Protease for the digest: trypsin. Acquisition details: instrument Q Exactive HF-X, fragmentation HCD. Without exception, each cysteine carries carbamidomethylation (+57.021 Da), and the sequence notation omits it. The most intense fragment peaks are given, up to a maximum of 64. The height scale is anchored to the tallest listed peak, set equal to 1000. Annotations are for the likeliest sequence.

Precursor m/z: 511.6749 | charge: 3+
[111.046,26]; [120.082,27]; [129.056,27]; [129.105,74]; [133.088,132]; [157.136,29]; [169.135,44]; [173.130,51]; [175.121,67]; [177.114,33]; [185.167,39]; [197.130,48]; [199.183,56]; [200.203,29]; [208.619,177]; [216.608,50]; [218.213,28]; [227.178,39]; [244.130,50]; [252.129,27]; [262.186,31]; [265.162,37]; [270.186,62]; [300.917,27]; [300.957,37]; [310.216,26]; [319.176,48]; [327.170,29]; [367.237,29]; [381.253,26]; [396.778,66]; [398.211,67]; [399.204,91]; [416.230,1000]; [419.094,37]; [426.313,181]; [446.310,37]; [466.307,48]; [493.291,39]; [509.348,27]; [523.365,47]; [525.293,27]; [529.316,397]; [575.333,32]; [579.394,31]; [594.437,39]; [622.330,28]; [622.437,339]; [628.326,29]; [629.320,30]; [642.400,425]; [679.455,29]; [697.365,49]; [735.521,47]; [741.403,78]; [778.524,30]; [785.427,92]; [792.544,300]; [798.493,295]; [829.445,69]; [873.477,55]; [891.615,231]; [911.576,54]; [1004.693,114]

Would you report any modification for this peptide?
No reportable modification.

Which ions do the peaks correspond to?
y1 +R	175.121
y3 +GS	319.176
y4 +P	416.230
y4^2	208.619
y5 +L	529.316
y5^2	265.162
y6 +I	642.400
y8 +GV	798.493
y9 +I	911.576
b4	426.313
b5 +P	523.365
b5^2	262.186
b6 +V	622.437
b7 +I	735.521
b8 +G	792.544
b8^2	396.778
b9 +V	891.615
b9^2	446.310
b10 +I	1004.693
y4-17	399.204
a6	594.437
int. PV-28	169.135
int. PV	197.130
int. IL-28	199.183
int. IL	227.178
int. VIG	270.186
int. IPV	310.216
int. PVIG	367.237
int. AIPV	381.253
int. PVIGV	466.307
int. PVIGVI	579.394

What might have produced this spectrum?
{"KLAIPVIGVILPGSR": "99%"}

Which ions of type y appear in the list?
y1, y3, y4, y5, y6, y8 and y9.

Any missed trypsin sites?
Number missed: 1, directly after K1.

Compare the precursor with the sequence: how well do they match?
Theoretical m/z = 511.6677, thus error = +14.0 ppm.

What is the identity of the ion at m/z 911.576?
It is y9 at m/z 911.576: the last 9 residues (IGVILPGSR), charge 1+.